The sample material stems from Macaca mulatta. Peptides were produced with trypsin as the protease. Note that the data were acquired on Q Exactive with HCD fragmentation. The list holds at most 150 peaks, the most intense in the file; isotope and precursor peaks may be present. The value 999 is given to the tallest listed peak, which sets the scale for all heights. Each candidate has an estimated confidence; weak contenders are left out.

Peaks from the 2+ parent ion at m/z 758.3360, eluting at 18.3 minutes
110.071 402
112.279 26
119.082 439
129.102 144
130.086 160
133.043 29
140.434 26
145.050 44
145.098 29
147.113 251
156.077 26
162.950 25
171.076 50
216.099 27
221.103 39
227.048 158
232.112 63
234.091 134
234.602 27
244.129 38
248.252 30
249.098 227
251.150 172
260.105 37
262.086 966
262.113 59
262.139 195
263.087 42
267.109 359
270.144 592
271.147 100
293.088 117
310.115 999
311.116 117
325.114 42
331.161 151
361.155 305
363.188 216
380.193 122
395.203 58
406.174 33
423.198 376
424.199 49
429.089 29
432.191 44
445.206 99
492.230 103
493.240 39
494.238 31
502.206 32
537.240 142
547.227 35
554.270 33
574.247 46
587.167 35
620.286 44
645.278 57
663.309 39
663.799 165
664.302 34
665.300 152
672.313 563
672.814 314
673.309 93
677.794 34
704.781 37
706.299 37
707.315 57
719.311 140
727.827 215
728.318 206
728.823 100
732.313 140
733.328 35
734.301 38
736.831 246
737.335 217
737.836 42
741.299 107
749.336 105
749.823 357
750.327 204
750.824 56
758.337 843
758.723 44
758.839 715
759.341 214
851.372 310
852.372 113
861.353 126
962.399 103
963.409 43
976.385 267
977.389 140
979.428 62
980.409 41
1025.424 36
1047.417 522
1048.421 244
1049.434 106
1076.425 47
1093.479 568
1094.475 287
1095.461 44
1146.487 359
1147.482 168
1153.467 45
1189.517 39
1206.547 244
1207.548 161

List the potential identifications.
1. [+43.0058]-EHLNQGSSQETDK (confidence 85%)
2. something unlisted (confidence 15%)

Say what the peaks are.
147.113 -> y1+; 262.139 -> y2+; 363.188 -> y3+; 492.230 -> y4+; 620.286 -> y5+; 707.315 -> y6+; 851.372 -> y8+; 979.428 -> y9+; 1093.479 -> y10+; 1206.547 -> y11+; 672.313 -> y12++; 310.115 -> b2+; 423.198 -> b3+; 537.240 -> b4+; 665.300 -> b5+; 129.102 -> y1-H2O+; 130.086 -> y1-NH3+; 244.129 -> y2-H2O+; 962.399 -> y9-NH3+; 1189.517 -> y11-NH3+; 663.309 -> y12-H2O++; 663.799 -> y12-NH3++; 395.203 -> a3+; 749.336 -> precursor-H2O++; 749.823 -> precursor-NH3++; 758.337 -> precursor++; 216.099 -> int SQ; 251.150 -> int HL; 110.071 -> H immonium; 311.116 -> b2+ iso1; 424.199 -> b3+ iso1; 664.302 -> y12-NH3++ iso1; 672.814 -> y12++ iso1; 750.327 -> precursor-NH3++ iso1; 750.824 -> precursor-NH3++ iso2; 758.839 -> precursor++ iso1; 759.341 -> precursor++ iso2; 852.372 -> y8+ iso1; 963.409 -> y9-NH3+ iso1; 1094.475 -> y10+ iso1; 1207.548 -> y11+ iso1

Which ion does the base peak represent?
The ion observed at m/z 310.115 is b2+. It represents the first 2 residues (EH), charge 1+.

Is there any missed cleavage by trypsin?
No missed sites.

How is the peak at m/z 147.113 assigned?
m/z 147.113 is identified as y1+, representing the last residue (K), charge 1+.

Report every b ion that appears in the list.
b2, b3, b4 and b5.